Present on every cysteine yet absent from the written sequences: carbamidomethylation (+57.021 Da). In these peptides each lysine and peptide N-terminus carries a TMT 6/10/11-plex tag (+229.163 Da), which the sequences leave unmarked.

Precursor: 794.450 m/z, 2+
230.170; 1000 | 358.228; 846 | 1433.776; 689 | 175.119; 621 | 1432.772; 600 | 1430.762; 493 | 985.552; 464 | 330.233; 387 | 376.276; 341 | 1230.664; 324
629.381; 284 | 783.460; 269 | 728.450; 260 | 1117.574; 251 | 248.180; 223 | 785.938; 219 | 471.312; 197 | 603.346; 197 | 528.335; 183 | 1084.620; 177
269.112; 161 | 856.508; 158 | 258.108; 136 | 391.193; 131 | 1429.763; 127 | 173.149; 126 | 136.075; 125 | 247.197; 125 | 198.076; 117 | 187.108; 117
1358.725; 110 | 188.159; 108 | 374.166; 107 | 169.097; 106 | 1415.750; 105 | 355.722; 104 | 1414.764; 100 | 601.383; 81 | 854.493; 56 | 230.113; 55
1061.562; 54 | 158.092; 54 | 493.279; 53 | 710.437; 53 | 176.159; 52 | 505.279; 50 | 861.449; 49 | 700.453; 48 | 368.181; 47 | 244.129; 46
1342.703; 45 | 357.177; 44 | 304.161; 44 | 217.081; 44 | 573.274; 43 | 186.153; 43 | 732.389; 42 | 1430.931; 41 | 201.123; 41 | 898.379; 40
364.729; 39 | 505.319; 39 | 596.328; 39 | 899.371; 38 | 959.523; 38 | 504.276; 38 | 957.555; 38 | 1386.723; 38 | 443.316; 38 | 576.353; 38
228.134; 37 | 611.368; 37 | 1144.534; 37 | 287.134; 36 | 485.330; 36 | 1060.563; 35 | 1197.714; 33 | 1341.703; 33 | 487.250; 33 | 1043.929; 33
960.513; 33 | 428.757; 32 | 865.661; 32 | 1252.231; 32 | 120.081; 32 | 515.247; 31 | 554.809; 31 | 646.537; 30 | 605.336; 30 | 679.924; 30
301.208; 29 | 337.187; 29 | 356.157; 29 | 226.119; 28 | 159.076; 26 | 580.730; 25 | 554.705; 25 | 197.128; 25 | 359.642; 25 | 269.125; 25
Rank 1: QLGTVQQ(deam)VISER
Chance of being right: 0.99
Other possibilities: n/a
Mods: deamidation on Q7 | Formula: C65[13C]4H119N18[15N]O23 | Theoretical neutral mass: 1586.8831 Da | Bonds covered: 11 of 11 | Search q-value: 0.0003 | Source protein: Collagen alpha-3(VI) chain (COL6A3, P12111) | Precursor neutral mass: 1586.885 Da | Stretches of unproven order: none
Fragment matches: [(158.092, "y1-NH3"), (159.076, "internal GT"), (175.119, "y1"), (201.123, "internal TV"), (217.081, "internal SE"), (228.134, "internal VQ"), (230.113, "internal QQ(deam)-CO"), (230.170, "whole tag"), (258.108, "internal QQ(deam)"), (287.134, "y2-NH3"), (304.161, "y2"), (330.233, "a1"), (357.177, "internal VQQ(deam)"), (358.228, "b1"), (374.166, "y3-NH3"), (391.193, "y3"), (443.316, "a2"), (471.312, "b2"), (487.250, "y4-NH3"), (504.276, "y4"), (528.335, "b3"), (601.383, "a4"), (603.346, "y5"), (611.368, "b4-H2O"), (629.381, "b4"), (700.453, "a5"), (710.437, "b5-H2O"), (728.450, "b5"), (732.389, "y6"), (785.938, "precursor-NH3^2"), (856.508, "b6"), (957.555, "a7"), (959.523, "y8"), (985.552, "b7"), (1060.563, "y9"), (1084.620, "b8"), (1117.574, "y10"), (1230.664, "y11")]

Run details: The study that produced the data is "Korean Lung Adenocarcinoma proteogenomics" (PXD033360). Sample: Homo sapiens. Recorded for this sample: material: lung tissue; clinical group: never-smoker lung adenocarcinoma without EGFR or ALK alteration; extract: tryptic peptides, high-pH reversed-phase fraction, global proteome; fraction: 8. Protease used: trypsin. Spectra from Q Exactive, fragmentation method HCD.